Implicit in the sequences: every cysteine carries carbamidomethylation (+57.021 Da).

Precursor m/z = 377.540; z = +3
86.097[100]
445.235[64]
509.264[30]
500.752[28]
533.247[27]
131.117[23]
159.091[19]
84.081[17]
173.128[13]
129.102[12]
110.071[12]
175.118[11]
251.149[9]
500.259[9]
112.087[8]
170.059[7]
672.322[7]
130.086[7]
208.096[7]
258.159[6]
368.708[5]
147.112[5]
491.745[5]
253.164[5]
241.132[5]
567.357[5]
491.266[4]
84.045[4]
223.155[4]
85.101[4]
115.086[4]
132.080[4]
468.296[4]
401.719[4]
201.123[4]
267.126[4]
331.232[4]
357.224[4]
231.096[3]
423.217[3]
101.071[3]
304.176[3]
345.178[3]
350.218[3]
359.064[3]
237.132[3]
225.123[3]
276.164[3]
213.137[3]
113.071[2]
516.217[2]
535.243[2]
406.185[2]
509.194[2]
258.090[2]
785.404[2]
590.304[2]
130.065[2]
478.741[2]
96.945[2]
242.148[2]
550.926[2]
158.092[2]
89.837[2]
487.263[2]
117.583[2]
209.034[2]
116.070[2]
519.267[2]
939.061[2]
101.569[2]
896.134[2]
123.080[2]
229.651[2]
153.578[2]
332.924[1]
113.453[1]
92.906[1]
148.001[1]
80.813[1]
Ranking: {"LQSLRPCTR": "99%"}
Calculated monoisotopic mass: 1129.6026 Da
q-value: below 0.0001
Protein: Protein translocase subunit SecA (secA, A0A0K2G7Q5)
Taxon: Nitrospira moscoviensis
Measured neutral mass: 1129.598 Da
Stretches of unproven order: P6-C7
Ions assigned:
- y1, 175.12
- y2, 276.16
- y4, 533.25
- y4^2, 267.13
- y5^2, 345.18
- y6^2, 401.72
- y7^2, 445.24
- y8^2, 509.26
- b2, 242.15
- y1-NH3, 158.09
- y4-NH3, 516.22
- y5-NH3, 672.32
- y6-NH3, 785.40
- y8-H2O^2, 500.26
- y8-NH3^2, 500.75
- b2-NH3, 225.12
- int SL-CO, 173.13
- int SL, 201.12
- int PC, 258.09
- int SLR, 357.22
- imm(Q-NH3), 84.05
- imm(L/I), 86.10
- imm(Q), 101.07
- imm(R-NH3), 112.09

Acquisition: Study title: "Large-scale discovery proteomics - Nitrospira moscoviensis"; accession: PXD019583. Sample origin: Nitrospira moscoviensis. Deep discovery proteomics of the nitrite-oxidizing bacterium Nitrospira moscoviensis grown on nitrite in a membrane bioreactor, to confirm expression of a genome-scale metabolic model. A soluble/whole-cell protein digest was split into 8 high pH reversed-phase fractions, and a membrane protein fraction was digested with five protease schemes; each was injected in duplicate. Sample details: run type: fraction series; strain: M-1; genome: NZ_CP011801.1; material: cells; medium: NOB mineral salts medium with nitrite; setting: membrane bioreactor, steady state; extract: soluble protein fraction, high pH reversed-phase fractionated; fraction: high pH fraction 6. Enzymatic digestion was performed using trypsin. Spectra from Q Exactive.